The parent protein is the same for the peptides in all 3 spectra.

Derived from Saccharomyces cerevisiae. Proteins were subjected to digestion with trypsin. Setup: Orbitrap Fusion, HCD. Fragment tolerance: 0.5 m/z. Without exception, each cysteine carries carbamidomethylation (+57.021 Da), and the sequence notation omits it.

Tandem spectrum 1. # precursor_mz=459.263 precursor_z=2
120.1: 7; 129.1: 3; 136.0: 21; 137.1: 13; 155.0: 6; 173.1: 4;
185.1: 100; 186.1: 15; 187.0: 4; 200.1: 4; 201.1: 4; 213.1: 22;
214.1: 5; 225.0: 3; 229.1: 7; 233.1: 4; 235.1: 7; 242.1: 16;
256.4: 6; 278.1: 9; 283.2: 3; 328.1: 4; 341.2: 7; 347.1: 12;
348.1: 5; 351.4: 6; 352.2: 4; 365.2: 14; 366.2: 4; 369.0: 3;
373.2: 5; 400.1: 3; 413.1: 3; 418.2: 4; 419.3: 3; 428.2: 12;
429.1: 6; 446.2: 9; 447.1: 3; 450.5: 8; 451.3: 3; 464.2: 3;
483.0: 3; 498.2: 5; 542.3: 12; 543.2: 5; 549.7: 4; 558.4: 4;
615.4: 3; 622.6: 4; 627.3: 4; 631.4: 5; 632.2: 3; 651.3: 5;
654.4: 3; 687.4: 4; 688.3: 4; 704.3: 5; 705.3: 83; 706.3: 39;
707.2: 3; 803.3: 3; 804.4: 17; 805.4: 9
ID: LVYNSVSK(+8.01) [0.99]
Interpreted peaks: a2 185.1, y6 705.3, y6 M+1 706.3, b2 213.1, immonium Y 136.0, y7 804.4, y2 242.1, y4 428.2, y5 542.3, y7 M+1 805.4, y3 341.2, y1 155.0, y5 M+1 543.2, y6-NH3 688.3, y6-H2O 687.4

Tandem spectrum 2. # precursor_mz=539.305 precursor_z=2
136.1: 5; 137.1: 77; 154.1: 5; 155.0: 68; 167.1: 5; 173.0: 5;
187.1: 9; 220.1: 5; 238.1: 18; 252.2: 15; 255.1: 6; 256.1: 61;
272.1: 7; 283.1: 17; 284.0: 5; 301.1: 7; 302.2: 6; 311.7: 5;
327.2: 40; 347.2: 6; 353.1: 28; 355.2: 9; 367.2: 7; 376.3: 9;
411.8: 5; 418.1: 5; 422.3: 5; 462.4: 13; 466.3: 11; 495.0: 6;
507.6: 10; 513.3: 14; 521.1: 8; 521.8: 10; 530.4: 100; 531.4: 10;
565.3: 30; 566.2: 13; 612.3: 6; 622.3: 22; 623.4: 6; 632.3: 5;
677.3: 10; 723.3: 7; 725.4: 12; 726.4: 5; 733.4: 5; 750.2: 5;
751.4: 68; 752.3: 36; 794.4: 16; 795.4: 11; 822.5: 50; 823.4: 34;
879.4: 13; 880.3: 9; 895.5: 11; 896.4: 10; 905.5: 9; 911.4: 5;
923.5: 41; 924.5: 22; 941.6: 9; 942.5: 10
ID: R(+10.01)ADLVGEATK(+8.01) [0.99]
Interpreted peaks: precursor-H2O 2+ 530.4, y1-H2O 137.1, y1 155.0, b7 751.4, y2 256.1, b8 822.5, b9 923.5, y3 327.2, b7 M+1 752.3, b5 565.3, b3 353.1, b6 622.3, b9 M+1 924.5, b2 238.1, b5 2+ 283.1, a8 794.4, y5 513.3, b9 2+ 462.4, b5 M+1 566.2, y7 725.4, a9 895.5, b4 466.3, b9-H2O 905.5, b7 2+ 376.3, b6 M+1 623.4, y6 612.3, b2-H2O 220.1, y9 911.4, b7-H2O 733.4, y7 M+1 726.4

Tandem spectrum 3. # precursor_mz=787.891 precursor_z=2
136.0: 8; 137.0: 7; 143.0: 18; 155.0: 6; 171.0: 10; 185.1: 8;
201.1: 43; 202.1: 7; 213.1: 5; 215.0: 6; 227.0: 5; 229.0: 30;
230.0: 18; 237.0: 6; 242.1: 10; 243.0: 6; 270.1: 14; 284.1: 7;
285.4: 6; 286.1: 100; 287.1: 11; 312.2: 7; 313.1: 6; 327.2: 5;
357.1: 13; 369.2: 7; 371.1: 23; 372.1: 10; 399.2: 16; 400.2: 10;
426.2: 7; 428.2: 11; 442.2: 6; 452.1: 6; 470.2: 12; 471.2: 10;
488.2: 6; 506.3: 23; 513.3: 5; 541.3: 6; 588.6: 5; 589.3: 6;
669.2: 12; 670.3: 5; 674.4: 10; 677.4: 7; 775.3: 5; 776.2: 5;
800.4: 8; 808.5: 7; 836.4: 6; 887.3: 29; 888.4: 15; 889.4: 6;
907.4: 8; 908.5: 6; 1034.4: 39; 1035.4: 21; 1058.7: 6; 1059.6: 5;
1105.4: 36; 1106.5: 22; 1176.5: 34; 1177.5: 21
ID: DLGIAAFSMYHVDK(+8.01) [0.99]
Interpreted peaks: b3 286.1, a2 201.1, y8 1034.4, y9 1105.4, y10 1176.5, b2 229.0, y7 887.3, y4 506.3, a4 371.1, y9 M+1 1106.5, y8 M+1 1035.4, y10 M+1 1177.5, b4 399.2, y2 270.1, b5 470.2, y5 669.2, y6 800.4, immonium Y 136.0, y3 369.2, y1 155.0, a5 442.2, b6 541.3, y4-H2O 488.2, b5-H2O 452.1, y10 2+ 588.6, b8 775.3, a6 513.3

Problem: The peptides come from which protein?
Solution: Arginase (CAR1, P00812).

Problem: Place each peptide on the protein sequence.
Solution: RADLVGEATK (91-100), LVYNSVSK (101-108), DLGIAAFSMYHVDK (214-227).

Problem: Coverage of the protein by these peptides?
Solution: 32 of 333 residues covered (10%).